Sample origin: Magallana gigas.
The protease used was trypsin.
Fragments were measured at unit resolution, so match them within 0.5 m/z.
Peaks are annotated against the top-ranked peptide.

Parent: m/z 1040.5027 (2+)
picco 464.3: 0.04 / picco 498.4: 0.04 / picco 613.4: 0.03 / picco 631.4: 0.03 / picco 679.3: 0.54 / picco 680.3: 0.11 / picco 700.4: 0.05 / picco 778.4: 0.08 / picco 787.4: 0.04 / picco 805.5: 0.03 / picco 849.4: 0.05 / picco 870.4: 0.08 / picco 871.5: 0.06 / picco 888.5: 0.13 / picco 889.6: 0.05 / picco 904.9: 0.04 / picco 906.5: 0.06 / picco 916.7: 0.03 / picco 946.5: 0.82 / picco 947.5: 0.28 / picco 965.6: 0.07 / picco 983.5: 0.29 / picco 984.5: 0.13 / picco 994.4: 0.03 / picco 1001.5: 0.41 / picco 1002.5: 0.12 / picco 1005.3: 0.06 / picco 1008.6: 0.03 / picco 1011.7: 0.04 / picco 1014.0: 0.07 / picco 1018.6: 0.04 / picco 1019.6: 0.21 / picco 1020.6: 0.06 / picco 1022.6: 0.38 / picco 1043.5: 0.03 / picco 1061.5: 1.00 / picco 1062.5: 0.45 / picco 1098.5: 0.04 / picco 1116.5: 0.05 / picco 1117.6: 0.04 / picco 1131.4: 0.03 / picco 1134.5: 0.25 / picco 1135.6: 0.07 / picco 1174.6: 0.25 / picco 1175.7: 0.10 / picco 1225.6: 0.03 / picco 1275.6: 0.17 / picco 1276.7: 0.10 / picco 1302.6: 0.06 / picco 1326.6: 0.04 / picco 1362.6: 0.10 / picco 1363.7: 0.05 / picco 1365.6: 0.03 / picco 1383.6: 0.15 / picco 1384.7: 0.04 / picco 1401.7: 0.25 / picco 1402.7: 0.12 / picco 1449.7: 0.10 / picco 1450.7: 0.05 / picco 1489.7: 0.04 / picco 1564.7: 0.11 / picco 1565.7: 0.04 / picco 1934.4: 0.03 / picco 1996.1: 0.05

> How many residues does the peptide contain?
It contains 20 residues.

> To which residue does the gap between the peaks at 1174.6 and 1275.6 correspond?
Between the peaks lies a gap of 101.0, matching threonine (T), for which the residue mass is 101.0.

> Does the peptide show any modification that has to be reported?
Modifications to report: none.

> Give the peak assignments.
y4 (464.3), y6 +SQ (679.3), y7 +V (778.4), y8 +A (849.4), y9 +P (946.5), y10 +D (1061.5), y11 +I (1174.6), y12 +T (1275.6), y13 +S (1362.6), y14 +S (1449.7), y15 +D (1564.7), y17++ +ML (904.9), b6 (631.4), b8 +SS (805.5), b9 +T (906.5), b10 +I (1019.6), b11 +D (1134.5), b13 +PA (1302.6), b14 +V (1401.7), y10-H2O (1043.5), b5-H2O (498.4), b6-H2O (613.4), b7-H2O (700.4), b8-H2O (787.4), b9-H2O (888.5), b10-H2O (1001.5), b11-H2O (1116.5), b14-H2O (1383.6), y6 13C (680.3), b9-H2O 13C (889.6), y9 13C (947.5), b10-H2O 13C (1002.5), b10 13C (1020.6), y10 13C (1062.5), b11-H2O 13C (1117.6), b11 13C (1135.6), y11 13C (1175.7), y12 13C (1276.7), y13 13C (1363.7), b14 13C (1402.7), y14 13C (1450.7), y15 13C (1565.7)

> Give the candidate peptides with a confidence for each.
#1 GTIMLDSSTIDPAVSQDMAK (prob. 99%)

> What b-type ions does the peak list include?
b6, b8, b9, b10, b11, b13 and b14.